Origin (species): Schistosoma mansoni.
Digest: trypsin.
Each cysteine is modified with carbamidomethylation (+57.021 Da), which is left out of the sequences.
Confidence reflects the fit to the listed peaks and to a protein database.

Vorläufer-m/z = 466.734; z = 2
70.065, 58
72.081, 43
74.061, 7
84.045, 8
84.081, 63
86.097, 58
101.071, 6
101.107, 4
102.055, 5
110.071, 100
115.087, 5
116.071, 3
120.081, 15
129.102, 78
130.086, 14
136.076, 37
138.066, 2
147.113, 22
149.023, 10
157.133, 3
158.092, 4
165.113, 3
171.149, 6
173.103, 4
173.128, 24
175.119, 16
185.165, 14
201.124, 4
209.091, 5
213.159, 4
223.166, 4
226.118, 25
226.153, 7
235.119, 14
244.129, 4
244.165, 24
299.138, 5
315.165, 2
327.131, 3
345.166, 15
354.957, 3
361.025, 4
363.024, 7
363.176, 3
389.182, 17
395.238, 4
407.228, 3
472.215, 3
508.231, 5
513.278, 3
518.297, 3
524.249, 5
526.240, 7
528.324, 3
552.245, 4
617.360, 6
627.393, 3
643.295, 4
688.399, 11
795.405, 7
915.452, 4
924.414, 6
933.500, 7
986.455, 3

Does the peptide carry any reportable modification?
No.

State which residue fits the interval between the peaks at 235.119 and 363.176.
A residue mass of 128.059, that of glutamine (Q), matches the observed gap of 128.057.

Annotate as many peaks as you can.
70.065 is imm(P) | 84.045 is imm(Q-NH3) | 84.081 is imm(K-NH3) | 101.071 is imm(Q) | 101.107 is imm(K) | 110.071 is imm(H) | 129.102 is y1-H2O+ | 130.086 is y1-NH3+ | 136.076 is imm(Y) | 147.113 is y1+ | 226.153 is y2-H2O+ | 235.119 is b2+ | 244.165 is y2+ | 345.166 is b3-H2O+ | 363.176 is b3+ | 389.182 is int(PQY) | 407.228 is y3+ | 508.231 is b4-H2O+ | 526.240 is b4+ | 552.245 is int(PQYY) | 795.405 is y6+

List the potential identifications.
  HPQYYPK, 0.99

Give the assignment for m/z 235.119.
That peak, m/z 235.119, is b2+: the first 2 residues (HP), charge 1+.